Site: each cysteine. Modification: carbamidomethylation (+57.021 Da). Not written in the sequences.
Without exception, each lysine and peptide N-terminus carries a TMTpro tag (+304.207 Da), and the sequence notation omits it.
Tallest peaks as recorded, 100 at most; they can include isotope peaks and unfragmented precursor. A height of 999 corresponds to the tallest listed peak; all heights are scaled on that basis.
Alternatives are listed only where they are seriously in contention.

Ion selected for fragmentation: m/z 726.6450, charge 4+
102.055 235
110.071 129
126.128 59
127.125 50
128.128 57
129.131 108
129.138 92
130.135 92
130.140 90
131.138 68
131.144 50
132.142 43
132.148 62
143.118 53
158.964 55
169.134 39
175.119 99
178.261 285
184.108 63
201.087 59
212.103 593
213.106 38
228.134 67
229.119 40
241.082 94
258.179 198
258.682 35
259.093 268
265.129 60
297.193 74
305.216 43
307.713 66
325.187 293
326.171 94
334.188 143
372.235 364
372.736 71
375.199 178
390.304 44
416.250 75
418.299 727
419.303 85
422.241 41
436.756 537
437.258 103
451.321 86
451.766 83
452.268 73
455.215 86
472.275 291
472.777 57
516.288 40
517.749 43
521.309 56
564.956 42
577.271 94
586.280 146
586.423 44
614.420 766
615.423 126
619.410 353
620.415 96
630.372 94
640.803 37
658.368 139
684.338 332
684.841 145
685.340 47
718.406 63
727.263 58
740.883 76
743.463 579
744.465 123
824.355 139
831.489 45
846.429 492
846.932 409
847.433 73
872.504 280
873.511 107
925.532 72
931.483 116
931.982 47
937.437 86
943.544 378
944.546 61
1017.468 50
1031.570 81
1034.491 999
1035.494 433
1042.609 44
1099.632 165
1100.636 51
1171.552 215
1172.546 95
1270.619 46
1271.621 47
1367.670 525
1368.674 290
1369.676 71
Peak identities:
y1 175.12
y3 375.20
y7 824.36
y8 937.44
y9 1034.49
y9++ 517.75
y10 1171.55
y10++ 586.28
y11 1270.62
y12 1367.67
y12++ 684.34
y13++ 740.88
y15++ 846.43
y17++ 931.48
b1 418.30
b3 614.42
b4 743.46
b5 872.50
b6 943.54
b7 1042.61
b8 1099.63
y9-NH3 1017.47
y10-H2O++ 577.27
b6-H2O 925.53
a1 390.30
a3 586.42
int PN-CO 184.11
int EA 201.09
int PN 212.10
int NI 228.13
int VE 229.12
int EE-H2O 241.08
int EE 259.09
int IPN 325.19
int PVE 326.17
int PVH 334.19
int PNIP 422.24
int PVEE 455.22
int PNIPV 521.31
int PNIPVH 658.37
immonium E 102.06
immonium H 110.07
tag ion 305.22
reporter 126.13
reporter 127.13
reporter 128.13
reporter 129.13
reporter 129.14
reporter 130.14
reporter 130.14
reporter 131.14
reporter 131.14
reporter 132.14
reporter 132.15
int PN M+1 213.11
b1 M+1 419.30
b3 M+1 615.42
y12++ M+1 684.84
y12++ M+2 685.34
b4 M+1 744.47
y15++ M+1 846.93
y15++ M+2 847.43
b5 M+1 873.51
y17++ M+1 931.98
b6 M+1 944.55
y9 M+1 1035.49
b8 M+1 1100.64
y10 M+1 1172.55
y11 M+1 1271.62
y12 M+1 1368.67
y12 M+2 1369.68
Assignment: LPVEEAVGIPNIPVHPIGYNDAER (0.99)
Modifications: only the fixed ones | Elemental formula: C125[13C]7H208N32[15N]2O39 | Matched intensity: 78% | Bond coverage: 17 of 23 | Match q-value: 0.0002 | Protein: N-acetylated-alpha-linked acidic dipeptidase 2 (Naalad2, Q9CZR2) | Protein positions: 271-294 | Residues the ladder does not order: P2-V3, P10-N11, G18-D21, A22-E23

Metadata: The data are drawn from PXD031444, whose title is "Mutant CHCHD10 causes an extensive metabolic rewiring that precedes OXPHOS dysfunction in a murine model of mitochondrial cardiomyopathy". Sample origin: Mus musculus. Proteolysis was carried out with trypsin. Instrument: Orbitrap Fusion Lumos, HCD.